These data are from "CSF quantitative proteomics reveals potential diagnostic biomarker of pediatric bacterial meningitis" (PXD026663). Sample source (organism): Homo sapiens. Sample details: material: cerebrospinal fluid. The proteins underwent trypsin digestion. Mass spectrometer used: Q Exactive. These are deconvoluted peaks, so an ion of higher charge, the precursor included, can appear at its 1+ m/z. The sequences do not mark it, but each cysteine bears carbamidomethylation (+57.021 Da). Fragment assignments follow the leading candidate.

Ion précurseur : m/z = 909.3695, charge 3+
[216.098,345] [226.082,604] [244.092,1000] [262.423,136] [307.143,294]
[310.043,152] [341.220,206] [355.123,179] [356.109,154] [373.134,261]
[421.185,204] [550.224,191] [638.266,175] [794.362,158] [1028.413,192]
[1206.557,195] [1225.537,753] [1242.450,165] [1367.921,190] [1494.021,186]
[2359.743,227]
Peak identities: 216.098 a(2)+ | 226.082 b(2)-H2O+ | 244.092 b(2)+ | 307.143 y(2)+ | 355.123 b(3)-H2O+ | 356.109 b(3)-NH3+ | 373.134 b(3)+ | 421.185 y(3)+ | 550.224 y(4)+ | 1225.537 y(10)+
Possible identities: {"NEENECDSCLIHPGCTIFENCK": 0.90}
Mods: only the fixed ones | Formula: C109H168N32O42S4 | Theoretical neutral mass: 2725.0877 Da | Mass error: -0.4 ppm | Intensity explained: 67% | Bond coverage: 6 of 21 | From protein: Inactive serine protease PAMR1 (PAMR1, Q6UXH9)